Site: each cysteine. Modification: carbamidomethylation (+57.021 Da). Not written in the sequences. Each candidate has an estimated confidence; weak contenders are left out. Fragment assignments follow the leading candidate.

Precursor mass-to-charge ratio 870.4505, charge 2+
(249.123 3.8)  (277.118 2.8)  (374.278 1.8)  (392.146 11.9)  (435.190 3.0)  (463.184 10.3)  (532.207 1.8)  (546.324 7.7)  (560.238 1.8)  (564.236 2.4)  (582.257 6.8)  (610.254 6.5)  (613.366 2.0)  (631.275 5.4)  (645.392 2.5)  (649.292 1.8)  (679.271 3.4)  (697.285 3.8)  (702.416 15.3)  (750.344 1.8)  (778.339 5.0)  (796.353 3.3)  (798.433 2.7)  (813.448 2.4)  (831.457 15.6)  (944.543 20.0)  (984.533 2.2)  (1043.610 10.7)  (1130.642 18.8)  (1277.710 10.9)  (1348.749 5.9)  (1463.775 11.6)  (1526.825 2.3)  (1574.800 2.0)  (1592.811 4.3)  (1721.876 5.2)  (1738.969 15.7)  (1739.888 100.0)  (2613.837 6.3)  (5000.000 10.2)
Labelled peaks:
  944.543 y9
  1043.610 y10
  1130.642 y11
  1277.710 y12
  1348.749 y13
  1463.775 y14
  1592.811 y15
  277.118 b2
  392.146 b3
  463.184 b4
  610.254 b5
  697.285 b6
  796.353 b7
  1574.800 y15-H2O
  679.271 b6-H2O
  778.339 b7-H2O
  249.123 a2
  435.190 a4
  582.257 a5
  1739.888 precursor
Suggested sequence: FEDAFSVVEGVGDKIK (0.90)
Modifications: none; Molecular formula: C79H122N18O26; Monoisotopic mass: 1738.8778 Da; Share of listed intensity explained: 70%; Bonds covered: 7 of 15; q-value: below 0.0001; Precursor neutral mass: 1738.886 Da

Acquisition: The specimen is from Adineta vaga. Experimental condition: material: whole animal soluble protein extract. Proteins were cut into peptides with trypsin. Run on timsTOF Pro.